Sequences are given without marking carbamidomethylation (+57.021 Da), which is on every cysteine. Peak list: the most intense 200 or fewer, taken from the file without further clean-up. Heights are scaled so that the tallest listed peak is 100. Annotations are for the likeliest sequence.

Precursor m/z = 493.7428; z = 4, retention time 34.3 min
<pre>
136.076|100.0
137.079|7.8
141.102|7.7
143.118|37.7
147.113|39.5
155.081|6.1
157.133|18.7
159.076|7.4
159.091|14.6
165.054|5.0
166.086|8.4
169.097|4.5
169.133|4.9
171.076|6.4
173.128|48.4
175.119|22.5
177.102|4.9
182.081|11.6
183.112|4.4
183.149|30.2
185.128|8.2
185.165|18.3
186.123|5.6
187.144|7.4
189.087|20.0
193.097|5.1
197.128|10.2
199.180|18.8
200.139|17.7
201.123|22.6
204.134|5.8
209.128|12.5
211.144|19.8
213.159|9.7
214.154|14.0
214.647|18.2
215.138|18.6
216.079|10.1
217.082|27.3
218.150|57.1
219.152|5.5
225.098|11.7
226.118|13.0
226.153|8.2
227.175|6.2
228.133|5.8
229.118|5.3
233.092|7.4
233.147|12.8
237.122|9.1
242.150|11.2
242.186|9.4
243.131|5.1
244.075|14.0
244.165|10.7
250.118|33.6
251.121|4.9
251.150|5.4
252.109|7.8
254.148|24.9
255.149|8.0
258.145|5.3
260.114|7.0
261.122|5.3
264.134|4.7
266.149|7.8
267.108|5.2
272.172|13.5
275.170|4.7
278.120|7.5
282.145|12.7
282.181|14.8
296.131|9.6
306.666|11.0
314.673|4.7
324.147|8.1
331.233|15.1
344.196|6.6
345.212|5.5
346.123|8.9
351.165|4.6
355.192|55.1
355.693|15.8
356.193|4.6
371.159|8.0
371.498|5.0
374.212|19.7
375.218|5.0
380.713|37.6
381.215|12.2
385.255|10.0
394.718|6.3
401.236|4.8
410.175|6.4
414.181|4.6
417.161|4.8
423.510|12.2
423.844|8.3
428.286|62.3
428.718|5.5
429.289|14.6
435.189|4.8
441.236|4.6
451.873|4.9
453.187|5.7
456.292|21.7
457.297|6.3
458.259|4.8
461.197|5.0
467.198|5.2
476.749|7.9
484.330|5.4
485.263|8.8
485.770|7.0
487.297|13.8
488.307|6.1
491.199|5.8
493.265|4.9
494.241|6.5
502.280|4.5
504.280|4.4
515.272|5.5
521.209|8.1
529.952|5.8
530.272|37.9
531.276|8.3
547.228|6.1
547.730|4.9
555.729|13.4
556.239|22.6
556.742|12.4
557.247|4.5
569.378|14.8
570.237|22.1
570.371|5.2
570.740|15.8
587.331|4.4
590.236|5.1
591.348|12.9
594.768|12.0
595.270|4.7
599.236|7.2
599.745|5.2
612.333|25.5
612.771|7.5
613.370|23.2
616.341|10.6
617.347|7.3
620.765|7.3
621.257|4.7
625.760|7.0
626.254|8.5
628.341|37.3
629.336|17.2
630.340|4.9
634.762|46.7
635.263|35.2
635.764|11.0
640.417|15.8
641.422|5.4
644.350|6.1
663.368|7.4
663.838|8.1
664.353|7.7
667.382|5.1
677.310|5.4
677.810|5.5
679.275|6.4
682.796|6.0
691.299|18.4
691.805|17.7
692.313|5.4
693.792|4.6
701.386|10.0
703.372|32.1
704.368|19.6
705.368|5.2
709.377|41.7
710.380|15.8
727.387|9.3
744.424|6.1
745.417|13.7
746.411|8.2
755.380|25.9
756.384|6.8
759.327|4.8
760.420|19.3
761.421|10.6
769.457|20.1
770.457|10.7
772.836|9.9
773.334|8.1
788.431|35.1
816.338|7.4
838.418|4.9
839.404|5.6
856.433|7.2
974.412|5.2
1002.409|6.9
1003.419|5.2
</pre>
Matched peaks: 147.11 y1; 218.15 y2; 331.23 y3; 428.29 y4; 214.65 y4++; 591.35 y5; 159.08 b2; 410.18 b4; 467.20 b5; 679.28 b7; 816.34 b8; 1002.41 b9; 570.24 b10++; 634.76 b11++; 423.51 b11+++; 691.30 b12++; 772.84 b13++; 200.14 y2-H2O; 201.12 y2-NH3; 225.10 b5-H2O++; 547.23 b6-NH3; 625.76 b11-H2O++; 626.25 b11-NH3++; 682.80 b12-NH3++; 282.18 int. PIA; 453.19 int. WHE; 136.08 Imm-Y; 159.09 Imm-W; 137.08 Imm-Y isotope; 219.15 y2 isotope; 423.84 b11+++ isotope; 429.29 y4 isotope; 570.74 b10++ isotope; 635.26 b11++ isotope; 635.76 b11++ 2nd isotope; 691.81 b12++ isotope; 692.31 b12++ 2nd isotope; 773.33 b13++ isotope; 1003.42 b9 isotope
Putative peptide: ASHNGPDHWHELYPIAK (99%)
PTMs: none
Calculated mass: 1970.9387 Da

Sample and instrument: Runs compare knockout and wild-type samples across two acquisition batches. The later batch pairs liver and lung samples from individual knockout and wild-type animals; the earlier batch splits samples into H and L groups. Experimental condition: material: liver. Proteins were proteolysed with trypsin. The fragments were produced by HCD.